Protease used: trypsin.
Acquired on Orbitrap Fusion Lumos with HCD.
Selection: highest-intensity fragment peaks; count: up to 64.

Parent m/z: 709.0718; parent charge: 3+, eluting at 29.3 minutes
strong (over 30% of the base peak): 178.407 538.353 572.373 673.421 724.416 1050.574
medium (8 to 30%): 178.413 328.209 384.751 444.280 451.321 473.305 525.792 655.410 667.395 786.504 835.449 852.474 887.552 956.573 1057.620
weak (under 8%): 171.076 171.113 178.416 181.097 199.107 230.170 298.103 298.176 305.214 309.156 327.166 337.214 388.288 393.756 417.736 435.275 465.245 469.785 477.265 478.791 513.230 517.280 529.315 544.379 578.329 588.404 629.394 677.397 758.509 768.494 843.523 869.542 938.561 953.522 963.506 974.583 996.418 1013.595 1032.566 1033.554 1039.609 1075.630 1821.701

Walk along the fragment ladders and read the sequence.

The precursor sits at m/z 709.0718 with charge 3+, so the neutral mass is 2124.194 Da.

Series: y; read from: C-terminus; start: water plus a proton (19.018):
y1 451.321: +432.303 = K(+304.21)
y2 538.353: +87.032 = S
y3 667.395: +129.042 = E
y4 724.416: +57.021 = G
y5 852.474: +128.058 = Q
y6 953.522: +101.048 = T
y7 1050.574: +97.052 = P
Going from the last y ion to the whole peptide (MH+): 1074.63 = a gap (residues unknown)

We read the b series from the N-terminus, starting from a proton (1.007):
b2 473.305: +472.298 = maybe A + P, after taking off the terminal +304.21; order not shown
b3 572.373: +99.068 = V
b4 673.421: +101.048 = T
b5 786.504: +113.083 = L/I
b6 887.552: +101.048 = T
b7 974.583: +87.031 = S
b8 1075.630: +101.047 = T

So far the sequence reads {472.298}VTLTSTPTQGESK[+304.2071], with masses in place of the unread parts. L stands for leucine or isoleucine, which have the same mass.

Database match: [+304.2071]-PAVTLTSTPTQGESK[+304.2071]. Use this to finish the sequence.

[+304.2071]-PA accounts for the 472.298 gap (calc. 472.297).
Whole peptide: calculated 2124.192 Da, measured 2124.194.

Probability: 0.99
Explained peaks: y(1) at 451.32; y(2) at 538.35; y(3) at 667.40; y(4) at 724.42; y(5) at 852.47; y(6) at 953.52; y(6) 2+ at 477.27; y(7) at 1050.57; y(7) 2+ at 525.79; b(2) at 473.31; b(3) at 572.37; b(4) at 673.42; b(5) at 786.50; b(6) at 887.55; b(7) at 974.58; b(8) at 1075.63; y(5)-NH3 at 835.45; y(5)-H2O 2+ at 417.74; y(7)-H2O at 1032.57; y(7)-NH3 at 1033.55; y(7)-NH3 2+ at 517.28; b(4)-H2O at 655.41; b(5)-H2O at 768.49; b(6)-H2O at 869.54; b(7)-H2O at 956.57; b(8)-H2O at 1057.62; a(3) at 544.38; a(5) at 758.51; int(AV) at 171.11; int(TP-H2O) at 181.10; int(TP) at 199.11; int(PTQ-H2O) at 309.16; int(PTQ) at 327.17; int(PTQGE) at 513.23; whole tag at 305.21